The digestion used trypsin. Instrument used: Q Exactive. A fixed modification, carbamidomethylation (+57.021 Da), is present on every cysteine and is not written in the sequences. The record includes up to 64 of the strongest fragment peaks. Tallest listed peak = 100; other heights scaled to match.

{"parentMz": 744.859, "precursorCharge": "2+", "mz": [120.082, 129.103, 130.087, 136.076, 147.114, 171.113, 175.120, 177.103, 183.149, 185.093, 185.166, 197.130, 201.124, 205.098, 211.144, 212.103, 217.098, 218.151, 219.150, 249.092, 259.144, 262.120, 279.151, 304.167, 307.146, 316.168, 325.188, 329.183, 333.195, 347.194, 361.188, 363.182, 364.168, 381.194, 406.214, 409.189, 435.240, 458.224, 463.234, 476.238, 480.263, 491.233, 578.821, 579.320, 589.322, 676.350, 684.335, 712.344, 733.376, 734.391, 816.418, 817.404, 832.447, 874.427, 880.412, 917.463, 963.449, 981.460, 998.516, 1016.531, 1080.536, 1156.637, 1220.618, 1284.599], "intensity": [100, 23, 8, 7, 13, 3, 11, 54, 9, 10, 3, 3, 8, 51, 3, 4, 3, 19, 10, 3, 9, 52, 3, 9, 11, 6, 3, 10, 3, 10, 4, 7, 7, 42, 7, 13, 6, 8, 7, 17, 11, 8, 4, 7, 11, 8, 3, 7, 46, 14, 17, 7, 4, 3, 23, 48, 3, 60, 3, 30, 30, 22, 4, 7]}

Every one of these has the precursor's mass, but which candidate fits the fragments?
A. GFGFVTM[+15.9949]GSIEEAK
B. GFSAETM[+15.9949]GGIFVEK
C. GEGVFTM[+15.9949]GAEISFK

A, which is GFGFVTM[+15.9949]GSIEEAK. Matched b and y ions stand at 14 for A, 3 for B and 1 for C.

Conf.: very high
Assigned peaks: 120.082 -> Imm-F; 129.103 -> y1-H2O; 130.087 -> y1-NH3; 147.114 -> y1; 177.103 -> a2; 201.124 -> y2-NH3; 205.098 -> b2; 218.151 -> y2; 249.092 -> int. TM[+15.9949]; 262.120 -> b3; 304.167 -> int. GFV; 329.183 -> y3-H2O; 347.194 -> y3; 381.194 -> a4; 409.189 -> b4; 458.224 -> y4-H2O; 476.238 -> y4; 491.233 -> y9++; 589.322 -> y5; 676.350 -> y6; 733.376 -> y7; 816.418 -> y8-CH4SO; 880.412 -> y8; 917.463 -> y9-CH4SO; 963.449 -> y9-H2O; 981.460 -> y9; 1016.531 -> y10-CH4SO; 1080.536 -> y10; 1220.618 -> y12-CH4SO